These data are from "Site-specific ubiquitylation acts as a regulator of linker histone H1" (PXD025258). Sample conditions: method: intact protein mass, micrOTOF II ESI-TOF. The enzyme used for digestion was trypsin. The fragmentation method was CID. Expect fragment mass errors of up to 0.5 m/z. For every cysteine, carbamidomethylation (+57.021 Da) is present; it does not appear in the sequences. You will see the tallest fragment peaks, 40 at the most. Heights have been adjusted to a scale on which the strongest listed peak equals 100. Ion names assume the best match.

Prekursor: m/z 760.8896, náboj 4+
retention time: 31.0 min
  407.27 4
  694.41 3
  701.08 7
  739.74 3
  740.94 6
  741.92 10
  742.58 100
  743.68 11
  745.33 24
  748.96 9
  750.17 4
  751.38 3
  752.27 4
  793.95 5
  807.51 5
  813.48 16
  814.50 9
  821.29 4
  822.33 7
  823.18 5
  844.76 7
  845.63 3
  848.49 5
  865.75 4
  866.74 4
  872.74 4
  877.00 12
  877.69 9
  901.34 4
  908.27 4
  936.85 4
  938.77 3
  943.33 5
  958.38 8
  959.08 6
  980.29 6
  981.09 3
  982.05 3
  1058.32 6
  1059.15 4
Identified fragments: y6 813.48 | y16++ 980.29 | y18+++ 745.33 | y22+++ 877.00 | y24+++ 958.38 | b7 694.41 | b8 807.51 | y6 M+1 814.50
Top hit: PADEPLAIM[Oxidation]KPEIVFFGENLPEQFHR, probability 0.70
Measured neutral mass: 3039.529 Da